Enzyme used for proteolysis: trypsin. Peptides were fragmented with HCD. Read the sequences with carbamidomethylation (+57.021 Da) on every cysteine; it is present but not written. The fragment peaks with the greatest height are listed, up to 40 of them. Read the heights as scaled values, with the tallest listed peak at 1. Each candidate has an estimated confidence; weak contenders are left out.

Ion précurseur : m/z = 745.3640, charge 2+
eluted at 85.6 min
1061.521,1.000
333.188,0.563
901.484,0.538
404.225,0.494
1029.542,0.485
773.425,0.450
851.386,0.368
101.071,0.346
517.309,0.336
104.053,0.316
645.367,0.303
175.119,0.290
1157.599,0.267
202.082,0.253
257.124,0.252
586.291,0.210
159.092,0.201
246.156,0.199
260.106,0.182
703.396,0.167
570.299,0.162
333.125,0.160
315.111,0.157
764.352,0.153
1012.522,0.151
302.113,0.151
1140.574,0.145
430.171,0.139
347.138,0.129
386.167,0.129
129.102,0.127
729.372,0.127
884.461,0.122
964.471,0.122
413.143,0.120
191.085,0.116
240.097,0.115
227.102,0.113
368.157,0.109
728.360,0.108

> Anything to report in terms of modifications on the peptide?
Yes. Modification list: carbamylation on the N-terminus.

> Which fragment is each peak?
y1+ at 175.119, y2+ at 246.156, y3+ at 333.188, y4+ at 404.225, y5+ at 517.309, y6+ at 645.367, y7+ at 773.425, y8+ at 901.484, y9+ at 1029.542, y10+ at 1157.599, b2+ at 202.082, b3+ at 333.125, y8-NH3+ at 884.461, y9-NH3+ at 1012.522, y10-NH3+ at 1140.574, y10-H2O++ at 570.299, b3-H2O+ at 315.111, internal QQ at 257.124, internal MQ at 260.106, internal SMQ at 347.138, Q immonium at 101.071, M immonium at 104.053

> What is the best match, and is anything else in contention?
(carb)-ASMQQQQQLASAR - 0.99
Probable second peptide in the scan: WDQPISSTQESGR, charge 2, m/z 745.85; its peaks: b2+ at 302.113, b3+ at 430.171, y7+ at 764.352, y8+ at 851.386, y9+ at 964.471, y10+ at 1061.521